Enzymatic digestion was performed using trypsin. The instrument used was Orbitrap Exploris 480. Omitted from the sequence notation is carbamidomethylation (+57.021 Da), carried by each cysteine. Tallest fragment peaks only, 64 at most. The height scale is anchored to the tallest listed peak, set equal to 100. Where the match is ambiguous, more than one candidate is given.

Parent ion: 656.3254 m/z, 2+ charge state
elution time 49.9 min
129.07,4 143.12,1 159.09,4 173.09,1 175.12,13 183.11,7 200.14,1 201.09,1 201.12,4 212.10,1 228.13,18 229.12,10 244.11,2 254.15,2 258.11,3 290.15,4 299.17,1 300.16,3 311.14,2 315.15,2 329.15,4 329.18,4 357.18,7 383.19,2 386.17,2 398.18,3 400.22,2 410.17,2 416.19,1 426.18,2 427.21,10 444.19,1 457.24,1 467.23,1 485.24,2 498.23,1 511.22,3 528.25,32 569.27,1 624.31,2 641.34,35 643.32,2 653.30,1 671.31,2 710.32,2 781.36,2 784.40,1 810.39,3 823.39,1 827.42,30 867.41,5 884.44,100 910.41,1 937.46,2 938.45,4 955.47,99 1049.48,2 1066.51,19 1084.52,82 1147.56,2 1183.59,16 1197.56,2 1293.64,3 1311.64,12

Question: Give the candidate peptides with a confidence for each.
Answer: GAVEAGWITHDR [99%]

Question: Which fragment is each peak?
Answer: y(1) = 175.12, y(2) = 290.15, y(3) = 427.21, y(4) = 528.25, y(5) = 641.34, y(6) = 827.42, y(7) = 884.44, y(8) = 955.47, y(9) = 1084.52, y(10) = 1183.59, b(2) = 129.07, b(3) = 228.13, b(4) = 357.18, b(6) = 485.24, b(7) = 671.31, b(8) = 784.40, b(11)++ = 569.27, y(3)-NH3 = 410.17, y(4)-NH3 = 511.22, y(5)-NH3 = 624.31, y(6)-NH3 = 810.39, y(7)-NH3 = 867.41, y(8)-H2O = 937.46, y(8)-NH3 = 938.45, y(9)-H2O = 1066.51, b(6)-H2O = 467.23, b(7)-H2O = 653.30, a(3) = 200.14, a(4) = 329.18, a(6) = 457.24, a(7) = 643.32, parent = 1311.64, int(EA-CO) = 173.09, int(EA) = 201.09, int(VE-CO) = 201.12, int(VE) = 229.12, int(GW) = 244.11, int(EAG) = 258.11, int(AVE) = 300.16, int(AGW) = 315.15, int(EAGW) = 444.19, W immonium = 159.09

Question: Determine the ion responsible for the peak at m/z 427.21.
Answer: At m/z 427.21 the ion is y(3), which denotes the last 3 residues (HDR), charge 1+.